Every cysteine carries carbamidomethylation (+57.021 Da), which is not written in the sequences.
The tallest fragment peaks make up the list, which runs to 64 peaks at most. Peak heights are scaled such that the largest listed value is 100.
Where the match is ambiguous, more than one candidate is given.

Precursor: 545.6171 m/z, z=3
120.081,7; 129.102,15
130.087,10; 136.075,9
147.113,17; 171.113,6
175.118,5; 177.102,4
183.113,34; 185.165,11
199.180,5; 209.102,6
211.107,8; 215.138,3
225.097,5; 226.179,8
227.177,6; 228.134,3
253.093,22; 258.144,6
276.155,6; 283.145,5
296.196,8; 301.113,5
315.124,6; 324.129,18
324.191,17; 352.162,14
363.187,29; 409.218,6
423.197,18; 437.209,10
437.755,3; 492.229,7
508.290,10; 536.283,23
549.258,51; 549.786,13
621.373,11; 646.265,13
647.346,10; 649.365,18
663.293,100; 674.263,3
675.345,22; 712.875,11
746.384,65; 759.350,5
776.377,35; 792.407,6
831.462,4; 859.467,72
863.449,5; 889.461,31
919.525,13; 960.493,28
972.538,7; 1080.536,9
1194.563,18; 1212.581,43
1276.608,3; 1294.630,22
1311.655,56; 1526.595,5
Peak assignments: 129.102 [y1-H2O+] | 130.087 [y1-NH3+] | 147.113 [y1+] | 183.113 [a2+] | 199.180 [internal LI-CO] | 209.102 [internal HA] | 211.107 [b2+] | 225.097 [internal DH-CO] | 227.177 [internal LI] | 228.134 [internal IN] | 253.093 [internal DH] | 258.144 [y2-H2O+] | 276.155 [y2+] | 296.196 [a3+] | 301.113 [internal NGE] | 324.129 [internal DHA] | 324.191 [b3+] | 352.162 [internal VDH] | 363.187 [y3+] | 423.197 [internal VDHA] | 492.229 [y4+] | 646.265 [y6-NH3+] | 647.346 [a6+] | 663.293 [y6+] | 675.345 [b6+] | 712.875 [y13++] | 746.384 [b7+] | 759.350 [y7-NH3+] | 776.377 [y7+] | 859.467 [b8+] | 889.461 [y8+] | 960.493 [y9+] | 1080.536 [y10-NH3+] | 1194.563 [y11-H2O+] | 1212.581 [y11+] | 1294.630 [y12-NH3+] | 1311.655 [y12+]
Matches:
  (pyro)-QVIVDHALINGESEK, probability 99%
Chemical formula: C71H115N19O25
Calculated monoisotopic mass: 1633.8312 Da
Matched intensity: 76%
Measured neutral mass: 1633.829 Da
Order not shown by the fragments: Q1-V2, D5-H6, N10-G11

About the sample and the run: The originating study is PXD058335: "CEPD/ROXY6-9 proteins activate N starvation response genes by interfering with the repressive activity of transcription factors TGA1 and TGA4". Sample: Arabidopsis thaliana. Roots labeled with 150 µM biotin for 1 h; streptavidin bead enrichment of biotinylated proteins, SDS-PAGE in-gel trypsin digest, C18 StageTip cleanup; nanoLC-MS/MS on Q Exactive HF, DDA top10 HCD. Sample details: strain: Col-0; material: root; treatment: biotin 150 µM, 1 h; extract: streptavidin pull-down of biotinylated proteins. The protease here was trypsin. Spectra were acquired on Q Exactive HF. Where isotope peaks gave a fragment's charge, it was converted to its singly charged m/z.